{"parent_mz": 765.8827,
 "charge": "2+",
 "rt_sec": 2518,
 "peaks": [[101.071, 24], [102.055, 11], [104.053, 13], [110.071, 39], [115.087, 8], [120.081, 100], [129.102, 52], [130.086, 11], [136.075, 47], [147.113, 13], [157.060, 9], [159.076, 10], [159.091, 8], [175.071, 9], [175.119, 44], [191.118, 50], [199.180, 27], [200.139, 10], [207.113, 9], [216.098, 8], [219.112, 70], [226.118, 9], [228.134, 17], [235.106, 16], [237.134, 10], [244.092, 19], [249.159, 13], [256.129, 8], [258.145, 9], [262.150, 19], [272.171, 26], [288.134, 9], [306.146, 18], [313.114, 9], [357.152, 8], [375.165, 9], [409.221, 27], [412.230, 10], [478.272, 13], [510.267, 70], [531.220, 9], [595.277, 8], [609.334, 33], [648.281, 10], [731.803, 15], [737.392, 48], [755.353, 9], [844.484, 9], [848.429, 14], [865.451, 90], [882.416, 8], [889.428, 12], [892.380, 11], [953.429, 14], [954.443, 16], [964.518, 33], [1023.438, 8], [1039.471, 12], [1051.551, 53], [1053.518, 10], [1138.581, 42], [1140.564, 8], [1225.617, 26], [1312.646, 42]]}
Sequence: FASSSSVQQVTFSR (prob. 99%)
Mods: none; Calculated monoisotopic mass: 1529.7474 Da; Mass error: +2.2 ppm; Cleavages seen: 12 of 13; Protein's organism: Homo sapiens; Neutral mass: 1529.751 Da
Interpreted peaks: imm Q = 101.071 | imm F = 120.081 | internal-SS-H2O = 157.060 | internal-AS = 159.076 | internal-SS = 175.071 | y1 = 175.119 | a2 = 191.118 | internal-VQ-CO = 200.139 | internal-FS-CO = 207.113 | b2 = 219.112 | internal-VQ = 228.134 | internal-FS = 235.106 | y2 = 262.150 | b3-H2O = 288.134 | b3 = 306.146 | b4-H2O = 375.165 | y3 = 409.221 | y4 = 510.267 | y5 = 609.334 | y6 = 737.392 | y7-NH3 = 848.429 | y7 = 865.451 | y8 = 964.518 | y9 = 1051.551 | y10 = 1138.581 | y11 = 1225.617 | y12 = 1312.646

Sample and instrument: The specimen is from Homo sapiens. Experimental condition: material: ejaculated spermatozoa. Proteolysis was carried out with trypsin. These are HCD spectra.